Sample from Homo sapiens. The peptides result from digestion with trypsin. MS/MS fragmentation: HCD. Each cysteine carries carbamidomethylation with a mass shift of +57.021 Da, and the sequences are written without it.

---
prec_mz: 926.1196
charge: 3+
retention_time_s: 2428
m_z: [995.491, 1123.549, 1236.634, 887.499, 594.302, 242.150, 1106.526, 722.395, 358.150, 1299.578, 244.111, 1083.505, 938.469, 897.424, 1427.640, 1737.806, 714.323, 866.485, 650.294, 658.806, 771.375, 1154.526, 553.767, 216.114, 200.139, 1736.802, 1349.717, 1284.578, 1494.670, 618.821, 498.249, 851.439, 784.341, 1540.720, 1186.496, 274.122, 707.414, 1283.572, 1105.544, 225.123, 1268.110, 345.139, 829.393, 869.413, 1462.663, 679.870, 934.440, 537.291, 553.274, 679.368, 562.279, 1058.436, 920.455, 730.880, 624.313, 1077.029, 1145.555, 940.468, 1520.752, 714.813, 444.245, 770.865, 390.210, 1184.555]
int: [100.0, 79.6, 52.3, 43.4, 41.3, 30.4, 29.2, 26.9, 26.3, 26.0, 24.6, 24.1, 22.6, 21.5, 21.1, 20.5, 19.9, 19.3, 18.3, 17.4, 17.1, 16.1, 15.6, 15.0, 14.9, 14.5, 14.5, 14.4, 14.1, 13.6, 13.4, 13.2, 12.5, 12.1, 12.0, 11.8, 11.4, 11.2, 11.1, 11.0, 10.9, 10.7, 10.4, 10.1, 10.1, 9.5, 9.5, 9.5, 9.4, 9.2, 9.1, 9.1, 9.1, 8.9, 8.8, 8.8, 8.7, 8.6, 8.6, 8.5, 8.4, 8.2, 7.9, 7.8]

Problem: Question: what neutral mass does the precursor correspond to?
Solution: The m/z less the proton mass (1.00728), all multiplied by 3, is 2775.337 Da.

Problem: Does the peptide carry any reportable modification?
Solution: The answer is no.

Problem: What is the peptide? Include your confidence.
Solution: LQSGTHCLWTDQLLQGSEKGFQSR (0.99)

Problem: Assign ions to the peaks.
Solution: 225.123 -> b2-NH3 | 242.150 -> b2 | 274.122 -> CL internal | 345.139 -> TDQ internal | 390.210 -> y3 | 498.249 -> y9++ | 553.274 -> y10-H2O++ | 553.767 -> y10-NH3++ | 562.279 -> y10++ | 594.302 -> y5 | 618.821 -> y11++ | 624.313 -> b6 | 650.294 -> b11++ | 714.323 -> b12++ | 722.395 -> y6 | 730.880 -> y13-NH3++ | 770.865 -> b13++ | 784.341 -> b7 | 851.439 -> y7 | 897.424 -> b8 | 938.469 -> y8 | 940.468 -> y16++ | 995.491 -> y9 | 1077.029 -> y18++ | 1083.505 -> b9 | 1105.544 -> y10-H2O | 1106.526 -> y10-NH3 | 1123.549 -> y10 | 1145.555 -> y19++ | 1184.555 -> b10 | 1236.634 -> y11 | 1268.110 -> y22++ | 1299.578 -> b11 | 1349.717 -> y12 | 1427.640 -> b12 | 1540.720 -> b13

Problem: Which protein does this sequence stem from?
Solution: Metalloproteinase inhibitor 1 (TIMP1, P01033), residues 162 to 185.

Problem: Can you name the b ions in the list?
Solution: b2, b6, b7, b8, b9, b10, b11, b12 and b13.

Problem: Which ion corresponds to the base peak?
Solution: m/z 995.491 is labelled y9, which refers to the last 9 residues (GSEKGFQSR), charge 1+.

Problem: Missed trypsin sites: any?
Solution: No cut occurred after K19, so the count is 1.